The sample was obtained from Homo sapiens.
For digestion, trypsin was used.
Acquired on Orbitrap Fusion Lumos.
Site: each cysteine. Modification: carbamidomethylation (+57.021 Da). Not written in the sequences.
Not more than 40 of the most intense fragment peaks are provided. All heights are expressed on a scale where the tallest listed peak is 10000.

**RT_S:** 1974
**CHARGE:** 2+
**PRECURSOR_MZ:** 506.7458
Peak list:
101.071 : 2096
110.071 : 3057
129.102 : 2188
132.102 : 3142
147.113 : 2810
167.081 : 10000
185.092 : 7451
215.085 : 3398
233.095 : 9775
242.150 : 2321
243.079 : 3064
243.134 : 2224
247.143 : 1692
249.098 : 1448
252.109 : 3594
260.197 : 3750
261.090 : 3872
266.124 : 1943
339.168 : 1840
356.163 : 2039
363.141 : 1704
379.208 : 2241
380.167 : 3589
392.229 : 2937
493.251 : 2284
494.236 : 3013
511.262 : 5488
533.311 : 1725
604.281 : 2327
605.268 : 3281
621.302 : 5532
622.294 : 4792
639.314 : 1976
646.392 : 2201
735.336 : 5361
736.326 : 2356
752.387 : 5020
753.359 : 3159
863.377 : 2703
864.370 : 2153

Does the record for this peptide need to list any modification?
No modification to report.

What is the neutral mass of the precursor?
By the relation M = (m/z − 1.00728) × 2, M is 1011.477 Da.

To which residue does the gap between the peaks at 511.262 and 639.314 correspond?
The two peaks differ by 128.052; this matches glutamine (Q), residue mass 128.059.

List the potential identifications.
EMLQHNQL, very high

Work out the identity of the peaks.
{"imm Q": 101.071, "imm H": 110.071, "y1": 132.102, "a2": 233.095, "y2-H2O": 242.150, "b2-H2O": 243.079, "y2-NH3": 243.134, "b2": 261.090, "b3-H2O": 356.163, "int(LQH)": 379.208, "int(QHN)": 380.167, "y4-H2O": 493.251, "y4-NH3": 494.236, "y4": 511.262, "y5-NH3": 622.294, "y5": 639.314, "b6-H2O": 735.336, "b7-H2O": 863.377, "b7-NH3": 864.370}